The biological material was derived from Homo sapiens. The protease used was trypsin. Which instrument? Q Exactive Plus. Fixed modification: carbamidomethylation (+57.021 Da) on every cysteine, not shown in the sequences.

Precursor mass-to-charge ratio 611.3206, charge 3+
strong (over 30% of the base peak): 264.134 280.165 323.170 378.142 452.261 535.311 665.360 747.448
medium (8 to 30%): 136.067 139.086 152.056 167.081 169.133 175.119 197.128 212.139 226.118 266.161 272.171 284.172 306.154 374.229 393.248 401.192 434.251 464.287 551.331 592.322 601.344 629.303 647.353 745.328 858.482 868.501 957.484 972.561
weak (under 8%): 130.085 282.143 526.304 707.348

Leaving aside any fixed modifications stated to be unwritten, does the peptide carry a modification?
Yes, it is modified: phosphorylation on S1.

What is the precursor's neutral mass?
The value is 1830.940 Da, the product of (m/z − 1.00728) and 3.

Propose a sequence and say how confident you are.
S(+79.97)PLLAGGSPPQPVVPAHK
ID confidence: 0.99
Alternatives: none

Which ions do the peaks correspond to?
130.09 y1-NH3 | 167.08 b2-H3PO4 | 169.13 int PV-CO | 197.13 int PV | 226.12 int PQ | 264.13 int SPP-H2O | 266.16 y2-H2O | 280.17 b3-H3PO4 | 282.14 int SPP | 284.17 y2 | 306.15 int PAH | 323.17 int PPQ | 374.23 y7²⁺ | 378.14 b3 | 393.25 b4-H3PO4 | 434.25 y4-H2O | 452.26 y4 | 464.29 b5-H3PO4 | 535.31 y10²⁺ | 551.33 y5 | 601.34 int PVVPAH | 665.36 b8-H3PO4 | 745.33 b8-H2O | 747.45 y7 | 858.48 y8-NH3 | 972.56 y9